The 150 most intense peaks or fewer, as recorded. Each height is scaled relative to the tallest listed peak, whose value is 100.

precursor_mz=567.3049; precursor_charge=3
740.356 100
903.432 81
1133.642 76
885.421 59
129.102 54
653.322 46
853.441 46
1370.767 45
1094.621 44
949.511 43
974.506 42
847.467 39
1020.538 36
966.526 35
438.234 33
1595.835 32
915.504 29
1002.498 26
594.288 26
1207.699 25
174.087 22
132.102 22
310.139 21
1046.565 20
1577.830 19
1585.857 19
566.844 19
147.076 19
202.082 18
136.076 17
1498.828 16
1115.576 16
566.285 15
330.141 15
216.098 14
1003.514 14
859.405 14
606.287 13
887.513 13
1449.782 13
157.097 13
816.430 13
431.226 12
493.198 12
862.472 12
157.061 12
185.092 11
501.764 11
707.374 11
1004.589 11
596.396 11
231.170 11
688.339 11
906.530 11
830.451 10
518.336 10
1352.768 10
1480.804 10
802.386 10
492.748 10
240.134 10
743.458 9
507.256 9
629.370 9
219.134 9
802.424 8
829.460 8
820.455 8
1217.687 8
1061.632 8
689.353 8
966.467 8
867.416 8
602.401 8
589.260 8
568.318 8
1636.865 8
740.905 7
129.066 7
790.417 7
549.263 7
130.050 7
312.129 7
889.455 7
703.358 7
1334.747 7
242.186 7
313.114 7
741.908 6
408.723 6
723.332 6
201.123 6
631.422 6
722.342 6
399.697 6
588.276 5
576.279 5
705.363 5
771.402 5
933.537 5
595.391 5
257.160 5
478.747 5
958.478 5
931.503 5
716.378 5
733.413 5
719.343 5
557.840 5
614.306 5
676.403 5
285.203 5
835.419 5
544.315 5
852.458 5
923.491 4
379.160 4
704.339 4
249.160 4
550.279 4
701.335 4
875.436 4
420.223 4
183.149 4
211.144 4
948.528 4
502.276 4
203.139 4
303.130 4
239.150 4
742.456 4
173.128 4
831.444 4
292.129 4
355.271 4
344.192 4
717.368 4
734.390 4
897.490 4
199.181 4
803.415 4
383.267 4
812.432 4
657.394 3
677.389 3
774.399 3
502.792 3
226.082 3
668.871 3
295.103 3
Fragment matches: y1 = 147.076, y2 = 310.139, y3 = 438.234, y5 = 653.322, y6 = 740.356, y7 = 853.441, y8 = 966.526, y9 = 1094.621, y10 = 1207.699, y11 = 1370.767, y12 = 1498.828, y13 = 1585.857, b2 = 202.082, b3 = 330.141, b4 = 493.198, b5 = 606.287, b7 = 847.467, y1-H2O = 129.066, y1-NH3 = 130.050, y2-H2O = 292.129, y3-H2O = 420.223, y4-NH3 = 549.263, y6-H2O = 722.342, y6-NH3 = 723.332, y11-H2O = 1352.768, y12-H2O = 1480.804, y12-H2O++ = 740.905, b3-H2O = 312.129, b3-NH3 = 313.114, b5-H2O = 588.276, b5-NH3 = 589.260, b6-H2O = 716.378, b7-H2O = 829.460, a2 = 174.087, int(LS-CO) = 173.128, int(LS) = 201.123, int(SQ) = 216.098, int(LK) = 242.186, int(QK) = 257.160, int(SSQ) = 303.130, int(SQK) = 344.192, int(LKL) = 355.271, int(SQY) = 379.160, int(SSQK) = 431.226, int(SQKY) = 507.256, int(YLKL) = 518.336, imm(Y) = 136.076
Proposed peptide: NSQYLKLLSSQKYQ (very high)
Mods: none
Molecular formula: C76H122N20O24
Error: -0.7 ppm
Bond coverage: 12 of 13
Neutral mass: 1698.893 Da
Order not shown by the fragments: S10-Q11

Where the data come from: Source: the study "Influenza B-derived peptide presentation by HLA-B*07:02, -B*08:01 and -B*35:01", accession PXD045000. The sample was obtained from Homo sapiens. Recorded for this sample: strain: C1R.B*07:02; material: B-lymphoblastoid cells; genotype: transfected with HLA-B*07:02; treatment: uninfected; extract: HLA class I peptides immunopurified with W6/32 antibody; fraction: pool 8. The experiment did not involve protease digestion of the sample. What were the spectra measured on? Q Exactive.